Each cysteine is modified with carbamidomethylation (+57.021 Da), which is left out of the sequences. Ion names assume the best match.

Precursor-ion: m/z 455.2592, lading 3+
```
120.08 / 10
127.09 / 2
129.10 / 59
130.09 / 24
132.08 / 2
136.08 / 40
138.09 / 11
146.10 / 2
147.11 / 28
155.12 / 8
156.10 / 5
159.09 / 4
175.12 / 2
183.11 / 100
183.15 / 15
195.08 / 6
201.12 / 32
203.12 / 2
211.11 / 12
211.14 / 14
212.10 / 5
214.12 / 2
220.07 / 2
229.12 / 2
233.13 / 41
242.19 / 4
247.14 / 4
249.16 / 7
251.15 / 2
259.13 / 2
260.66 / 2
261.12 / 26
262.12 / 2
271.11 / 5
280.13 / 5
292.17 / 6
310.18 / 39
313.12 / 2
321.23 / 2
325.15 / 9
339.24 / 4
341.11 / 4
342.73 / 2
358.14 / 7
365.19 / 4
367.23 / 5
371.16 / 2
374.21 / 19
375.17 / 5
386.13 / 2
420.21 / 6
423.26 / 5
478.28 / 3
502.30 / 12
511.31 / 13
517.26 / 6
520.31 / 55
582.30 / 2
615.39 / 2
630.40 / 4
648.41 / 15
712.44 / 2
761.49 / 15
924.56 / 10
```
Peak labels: 147.11 y1 +K; 310.18 y2 +Y; 423.26 y3 +I; 520.31 y4 +P; 260.66 y4++; 648.41 y5 +K; 761.49 y6 +L; 924.56 y7 +Y; 511.31 y8++ +P; 229.12 b2 +EV; 129.10 y1-H2O; 130.09 y1-NH3; 292.17 y2-H2O; 502.30 y4-H2O; 211.11 b2-H2O; 325.15 b3-H2O; 201.12 a2; 183.15 int. PI-CO; 211.14 int. PI; 212.10 int. NP; 214.12 int. VN; 233.13 int. PY-CO; 242.19 int. LK; 261.12 int. PY; 339.24 int. LKP; 374.21 int. PYL; 375.17 int. NPY; 712.44 int. PYLKPI; 136.08 Y immonium
Call: EVNPYLKPIYK
Certainty: 0.99
Alternative assignments: none
Molecular formula: C66H102N14O17 | Monoisotopic mass: 1362.7547 Da | Cleavages seen: 9 of 10 | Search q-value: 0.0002 | Protein match: Conserved domain protein (TDE_2369, Q73K53) | Location: 121-131 | Protein's organism: Treponema denticola | Precursor neutral mass: 1362.756 Da
Likely co-fragmented peptide: LNHLLSAVPTGDK, charge 3, m/z 455.59; its peaks: 365.19 b3; 420.21 y4; 478.28 b4; 517.26 y5

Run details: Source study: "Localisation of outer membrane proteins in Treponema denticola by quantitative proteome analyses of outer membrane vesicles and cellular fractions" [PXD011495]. Sampled organism(s): Treponema denticola ATCC 35405. Sample conditions: strain: ATCC 35405. Cleaved with trypsin. Data were collected on Q Exactive.